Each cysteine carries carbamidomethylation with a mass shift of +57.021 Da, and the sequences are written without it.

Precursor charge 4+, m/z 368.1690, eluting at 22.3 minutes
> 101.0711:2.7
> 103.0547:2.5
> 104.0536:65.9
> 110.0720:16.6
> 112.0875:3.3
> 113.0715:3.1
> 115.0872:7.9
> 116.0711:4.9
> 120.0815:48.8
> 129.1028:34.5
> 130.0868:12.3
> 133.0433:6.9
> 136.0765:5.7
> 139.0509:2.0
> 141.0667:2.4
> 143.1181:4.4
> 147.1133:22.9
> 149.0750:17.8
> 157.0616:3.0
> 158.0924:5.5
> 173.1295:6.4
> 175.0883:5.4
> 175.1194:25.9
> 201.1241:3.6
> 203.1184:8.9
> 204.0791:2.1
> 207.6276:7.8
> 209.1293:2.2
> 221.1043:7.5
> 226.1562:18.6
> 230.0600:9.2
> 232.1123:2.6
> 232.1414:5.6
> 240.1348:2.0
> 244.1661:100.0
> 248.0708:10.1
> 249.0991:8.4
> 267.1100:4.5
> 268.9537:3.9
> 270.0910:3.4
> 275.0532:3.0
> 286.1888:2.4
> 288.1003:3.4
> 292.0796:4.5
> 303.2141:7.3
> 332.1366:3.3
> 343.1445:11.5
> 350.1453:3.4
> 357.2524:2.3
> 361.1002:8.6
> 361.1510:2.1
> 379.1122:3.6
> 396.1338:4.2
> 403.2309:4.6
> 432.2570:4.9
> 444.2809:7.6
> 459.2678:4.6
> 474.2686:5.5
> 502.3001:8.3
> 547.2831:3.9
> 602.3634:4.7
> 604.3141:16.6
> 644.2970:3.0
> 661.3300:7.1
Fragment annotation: 175.1194 y1 | 303.2141 y2 | 432.2570 y3 | 547.2831 y4 | 661.3300 y5 | 158.0924 y1-NH3 | 286.1888 y2-NH3 | 207.6276 y3-H2O++ | 644.2970 y5-NH3 | 350.1453 b3-H2O | 104.0536 imm. M | 110.0720 imm. H | 112.0875 imm. R-NH3 | 120.0815 imm. F
Sequence: TEHM[+15.9949]FFNDEKR
Match probability: 99%
Runners-up: nothing close
Elemental formula: C63H92N18O21S | Monoisotopic mass: 1468.6405 Da | Cleavages seen: 5 of 10 | Residues whose order the peaks leave open: T1-F6

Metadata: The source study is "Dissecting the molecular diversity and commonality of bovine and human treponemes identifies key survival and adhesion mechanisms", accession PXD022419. Recorded for this sample: material: cell pellet. Enzyme used for proteolysis: trypsin. The instrument was Q Exactive.